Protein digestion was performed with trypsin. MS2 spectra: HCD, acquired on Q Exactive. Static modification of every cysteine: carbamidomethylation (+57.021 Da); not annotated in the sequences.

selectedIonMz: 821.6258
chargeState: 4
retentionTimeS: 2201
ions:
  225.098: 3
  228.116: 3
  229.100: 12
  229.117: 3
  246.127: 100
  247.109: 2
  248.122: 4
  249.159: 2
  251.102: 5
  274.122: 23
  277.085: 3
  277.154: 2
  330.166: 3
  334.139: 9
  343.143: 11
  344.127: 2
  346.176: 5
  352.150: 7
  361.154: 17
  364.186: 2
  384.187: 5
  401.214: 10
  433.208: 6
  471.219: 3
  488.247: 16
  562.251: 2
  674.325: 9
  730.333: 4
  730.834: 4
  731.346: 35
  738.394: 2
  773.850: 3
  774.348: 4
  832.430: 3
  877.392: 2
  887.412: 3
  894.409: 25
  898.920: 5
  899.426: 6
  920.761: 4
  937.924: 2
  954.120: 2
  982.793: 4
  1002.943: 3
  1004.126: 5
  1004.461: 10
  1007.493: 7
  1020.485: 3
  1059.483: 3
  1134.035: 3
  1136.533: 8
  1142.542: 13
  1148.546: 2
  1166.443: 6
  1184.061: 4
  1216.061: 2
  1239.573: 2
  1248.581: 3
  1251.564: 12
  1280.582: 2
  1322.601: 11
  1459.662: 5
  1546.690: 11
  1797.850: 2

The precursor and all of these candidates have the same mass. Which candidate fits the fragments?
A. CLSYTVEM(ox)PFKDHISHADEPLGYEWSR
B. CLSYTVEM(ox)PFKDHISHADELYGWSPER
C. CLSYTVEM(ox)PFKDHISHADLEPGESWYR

The answer is CLSYTVEM(ox)PFKDHISHADELYGWSPER, option B. Matches (b and y ions) = 17 for A, 22 for B and 18 for C.

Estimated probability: 0.99
Identified fragments: a2 (246.127); y6 (731.346); y7 (894.409); b2 (274.122); b3 (361.154); y4 (488.247); y19++ (1142.542); y10 (1251.564); y11 (1322.601); y13 (1546.690); b3-H2O (343.143); y25+++ M+1 (1004.461); y3 (401.214); y5 (674.325); int(SYT-H2O) (334.139); y9 (1136.533); y8 (1007.493); int(SYT) (352.150); y15++ M+1 (899.426); int(SY) (251.102); y3-NH3 (384.187); y15++ (898.920); y25+++ (1004.126); int(LSY-H2O) (346.176); y12 (1459.662); y12++ M+1 (730.834); y12++ (730.333); y20-CH4SO++ (1184.061); y23+++ (920.761); y13++ M+1 (774.348); int(TVE) (330.166); int(SH) (225.098); y21-CH4SO++ (1248.581); y17++ (1020.485); y13++ (773.850); int(EM(ox)) (277.085); int(VE) (229.117); y4-NH3 (471.219); y19-NH3++ (1134.035); int(PFKDHI) (738.394); int(LSY) (364.186); y20++ (1216.061); int(LY) (277.154); y21++ (1280.582); y7-NH3 (877.392); int(LY-CO) (249.159)